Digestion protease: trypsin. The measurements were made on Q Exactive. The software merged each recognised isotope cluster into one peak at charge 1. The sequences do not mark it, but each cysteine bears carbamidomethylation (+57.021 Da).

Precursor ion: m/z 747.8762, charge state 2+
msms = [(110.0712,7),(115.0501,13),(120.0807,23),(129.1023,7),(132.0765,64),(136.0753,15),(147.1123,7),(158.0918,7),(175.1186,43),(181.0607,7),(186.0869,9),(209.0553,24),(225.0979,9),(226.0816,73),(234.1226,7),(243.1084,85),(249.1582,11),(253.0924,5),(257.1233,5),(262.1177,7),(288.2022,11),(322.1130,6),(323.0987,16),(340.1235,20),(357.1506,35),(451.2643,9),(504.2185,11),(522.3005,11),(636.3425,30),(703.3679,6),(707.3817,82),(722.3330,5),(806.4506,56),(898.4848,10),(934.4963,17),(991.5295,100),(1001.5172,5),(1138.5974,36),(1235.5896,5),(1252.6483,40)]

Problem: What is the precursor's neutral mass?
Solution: The calculation (m/z − 1.00728) × 2 returns 1493.738 Da.

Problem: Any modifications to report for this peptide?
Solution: No modification to report.

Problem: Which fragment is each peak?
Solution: 991.5295: y9; 243.1084: b2; 707.3817: y6; 226.0816: b2-NH3; 806.4506: y7; 175.1186: y1; 1252.6483: y11; 1138.5974: y10; 357.1506: b3; 636.3425: y5; 120.0807: immonium F; 340.1235: b3-NH3; 136.0753: immonium Y; 504.2185: b4; 288.2022: y2; 522.3005: y4; 451.2643: y3; 186.0869: int GQ; 225.0979: b2-H2O; 262.1177: int NF; 234.1226: int NF-CO; 158.0918: y1-NH3; 257.1233: int ANA

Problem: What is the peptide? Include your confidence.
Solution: NQNFGQVANAYIR
Match probability: 0.99

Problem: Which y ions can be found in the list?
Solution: y1, y2, y3, y4, y5, y6, y7, y9, y10 and y11.

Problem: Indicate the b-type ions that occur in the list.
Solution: b2, b3 and b4.

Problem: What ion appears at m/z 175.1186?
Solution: Peak at m/z 175.1186, assigned y1: the last residue (R), charge 1+.